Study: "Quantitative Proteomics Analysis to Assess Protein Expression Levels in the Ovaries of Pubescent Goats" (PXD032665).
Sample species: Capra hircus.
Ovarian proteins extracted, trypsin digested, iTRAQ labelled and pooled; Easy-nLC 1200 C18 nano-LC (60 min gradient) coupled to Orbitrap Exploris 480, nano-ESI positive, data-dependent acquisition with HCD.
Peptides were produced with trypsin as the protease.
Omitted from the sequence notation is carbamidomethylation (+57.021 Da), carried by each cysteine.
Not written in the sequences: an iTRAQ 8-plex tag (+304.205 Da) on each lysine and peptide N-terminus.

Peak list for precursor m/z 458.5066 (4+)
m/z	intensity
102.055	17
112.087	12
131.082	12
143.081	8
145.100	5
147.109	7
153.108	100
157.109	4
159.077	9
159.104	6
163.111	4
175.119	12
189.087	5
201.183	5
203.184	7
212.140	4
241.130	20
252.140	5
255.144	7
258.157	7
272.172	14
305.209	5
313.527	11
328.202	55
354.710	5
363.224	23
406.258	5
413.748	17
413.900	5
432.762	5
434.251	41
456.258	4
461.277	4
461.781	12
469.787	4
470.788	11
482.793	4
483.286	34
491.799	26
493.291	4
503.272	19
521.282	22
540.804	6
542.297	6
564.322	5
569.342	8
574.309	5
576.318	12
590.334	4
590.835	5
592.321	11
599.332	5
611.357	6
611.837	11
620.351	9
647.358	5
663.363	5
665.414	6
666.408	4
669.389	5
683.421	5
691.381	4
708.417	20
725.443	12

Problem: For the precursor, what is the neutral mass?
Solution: Neutral mass = 4 × (m/z − 1.00728) = 1829.997 Da.

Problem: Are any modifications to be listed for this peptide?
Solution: Modifications to report: none.

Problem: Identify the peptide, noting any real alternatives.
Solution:
  ESAAADTRPTVRPR (99%)

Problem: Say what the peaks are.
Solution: 328.202 -> y8 3+, 434.251 -> b1, 483.286 -> y8-NH3 2+, 491.799 -> y8 2+, 363.224 -> y6 2+, 521.282 -> b2, 708.417 -> y6-NH3, 503.272 -> b2-H2O, 102.055 -> imm. E, 272.172 -> y2, 131.082 -> internal SA-CO, 725.443 -> y6, 112.087 -> imm. R-NH3, 175.119 -> y1, 576.318 -> y10-NH3 2+, 592.321 -> b3, 611.837 -> y11-NH3 2+, 159.077 -> internal SA, 620.351 -> y11 2+, 143.081 -> internal AA, 258.157 -> internal TR, 255.144 -> y2-NH3, 540.804 -> y9-NH3 2+, 611.357 -> y5-NH3, 564.322 -> a3, 432.762 -> y7-NH3 2+, 647.358 -> y12-NH3 2+, 574.309 -> b3-H2O, 354.710 -> y6-NH3 2+, 663.363 -> b4, 413.900 -> y11 3+, 406.258 -> a1, 493.291 -> a2, 482.793 -> y8-H2O 2+, 456.258 -> internal TRPT, 157.109 -> y1-H2O

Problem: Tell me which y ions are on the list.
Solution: y1, y2, y6, y8 and y11.

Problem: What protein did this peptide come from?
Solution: NADH dehydrogenase [ubiquinone] iron-sulfur protein 3, mitochondrial (NDUFS3, A0A8C2RQS1), residues 65 to 78.

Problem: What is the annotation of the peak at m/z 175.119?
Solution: m/z 175.119 represents y1, namely the last residue (R), charge 1+.

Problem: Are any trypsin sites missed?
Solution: None were missed.